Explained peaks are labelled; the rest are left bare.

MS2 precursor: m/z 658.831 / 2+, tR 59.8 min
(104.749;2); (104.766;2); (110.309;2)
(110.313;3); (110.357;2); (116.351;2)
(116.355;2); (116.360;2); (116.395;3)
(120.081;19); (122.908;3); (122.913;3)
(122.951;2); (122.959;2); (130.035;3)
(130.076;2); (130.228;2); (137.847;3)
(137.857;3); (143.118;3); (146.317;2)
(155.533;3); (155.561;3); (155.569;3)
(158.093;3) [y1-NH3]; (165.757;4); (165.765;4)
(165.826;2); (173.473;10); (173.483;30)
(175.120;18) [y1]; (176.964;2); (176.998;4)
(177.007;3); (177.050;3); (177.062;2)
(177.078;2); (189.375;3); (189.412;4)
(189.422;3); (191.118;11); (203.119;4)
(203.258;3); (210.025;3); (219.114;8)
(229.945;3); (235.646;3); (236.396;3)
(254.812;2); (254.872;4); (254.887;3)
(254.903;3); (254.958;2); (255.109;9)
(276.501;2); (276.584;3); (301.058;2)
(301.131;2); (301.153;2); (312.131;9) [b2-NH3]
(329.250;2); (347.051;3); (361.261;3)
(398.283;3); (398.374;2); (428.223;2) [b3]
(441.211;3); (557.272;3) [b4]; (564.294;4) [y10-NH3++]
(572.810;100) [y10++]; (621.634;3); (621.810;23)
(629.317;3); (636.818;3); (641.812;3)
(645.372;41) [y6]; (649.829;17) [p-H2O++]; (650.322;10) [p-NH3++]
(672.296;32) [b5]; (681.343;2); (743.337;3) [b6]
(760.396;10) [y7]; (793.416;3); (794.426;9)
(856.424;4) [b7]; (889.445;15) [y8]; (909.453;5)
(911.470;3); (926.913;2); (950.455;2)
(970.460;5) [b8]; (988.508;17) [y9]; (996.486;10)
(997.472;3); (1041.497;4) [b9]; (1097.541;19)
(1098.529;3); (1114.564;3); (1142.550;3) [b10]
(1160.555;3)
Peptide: D[Carbamidomethyl]RVEDALNATR
P(correct): 45%
Alternatives: [Carbamidomethyl]-DRVEDALNATR (40%)
Localization is not certain.
Source protein: Chaperonin GroEL (groEL, Q72AL6); Organism: Nitratidesulfovibrio vulgaris

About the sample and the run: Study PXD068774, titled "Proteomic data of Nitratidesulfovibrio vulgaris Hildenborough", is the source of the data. Sample source (organism): Nitratidesulfovibrio vulgaris str. Hildenborough. Experimental condition: strain: Hildenborough DSM 644; material: whole cell pellet; treatment: no sulfamethoxazole; dose: 0 µM; medium: hydrogen, acetate, sulfate; time: day 31, late stationary phase; extract: tryptic digest of crude extract. The digestion used trypsin. For these measurements the instrument was Orbitrap Fusion and fragmentation was done by HCD.